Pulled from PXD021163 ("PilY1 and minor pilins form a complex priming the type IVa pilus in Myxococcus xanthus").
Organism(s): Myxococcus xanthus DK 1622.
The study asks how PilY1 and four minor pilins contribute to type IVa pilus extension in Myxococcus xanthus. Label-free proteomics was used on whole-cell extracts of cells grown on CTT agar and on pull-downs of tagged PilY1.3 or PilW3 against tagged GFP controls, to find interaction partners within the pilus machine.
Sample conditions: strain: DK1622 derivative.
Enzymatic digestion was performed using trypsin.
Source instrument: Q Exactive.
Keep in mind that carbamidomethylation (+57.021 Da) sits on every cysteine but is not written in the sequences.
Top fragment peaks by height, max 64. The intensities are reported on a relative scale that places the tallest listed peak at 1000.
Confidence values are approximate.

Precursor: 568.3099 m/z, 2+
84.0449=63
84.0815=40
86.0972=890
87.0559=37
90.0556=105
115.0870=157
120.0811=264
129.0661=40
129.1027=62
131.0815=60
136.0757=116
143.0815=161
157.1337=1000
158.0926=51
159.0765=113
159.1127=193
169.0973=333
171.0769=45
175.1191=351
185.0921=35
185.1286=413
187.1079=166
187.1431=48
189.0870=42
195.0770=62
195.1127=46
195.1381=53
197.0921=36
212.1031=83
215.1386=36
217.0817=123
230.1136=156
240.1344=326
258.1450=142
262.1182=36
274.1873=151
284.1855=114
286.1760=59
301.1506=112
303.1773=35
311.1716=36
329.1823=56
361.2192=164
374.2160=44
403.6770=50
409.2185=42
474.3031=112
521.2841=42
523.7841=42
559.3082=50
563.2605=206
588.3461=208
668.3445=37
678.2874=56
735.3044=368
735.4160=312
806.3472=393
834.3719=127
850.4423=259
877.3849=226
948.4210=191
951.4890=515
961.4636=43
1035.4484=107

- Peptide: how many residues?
  Peptide length = 10 residues.

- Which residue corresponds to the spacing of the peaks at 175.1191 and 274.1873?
  Spacing 99.0682 -> valine (V), residue mass 99.0684.

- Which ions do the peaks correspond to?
  175.12 y1 +R; 274.19 y2 +V; 361.22 y3 +S; 474.30 y4 +L; 588.35 y5 +N; 735.42 y6 +F; 850.44 y7 +D; 951.49 y8 +T; 185.13 b2 +AL; 286.18 b3 +T; 158.09 y1-NH3; 523.78 y9-H2O²⁺; 157.13 a2; 559.31 precursor-H2O²⁺; 187.14 LT-CO internal; 189.09 TD-CO internal; 215.14 LT internal; 217.08 TD internal; 262.12 FN internal; 86.10 immonium L/I; 87.06 immonium N; 120.08 immonium F

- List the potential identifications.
  ALTDFNLSVR, probability 99%
Likely co-fragmented peptide: VSAAAGDCEVR [z=2] - 187.11 b2; 258.15 b3; 329.18 b4; 563.26 y4; 678.29 y5; 735.30 y6; 806.35 y7; 877.38 y8; 948.42 y9; 1035.45 y10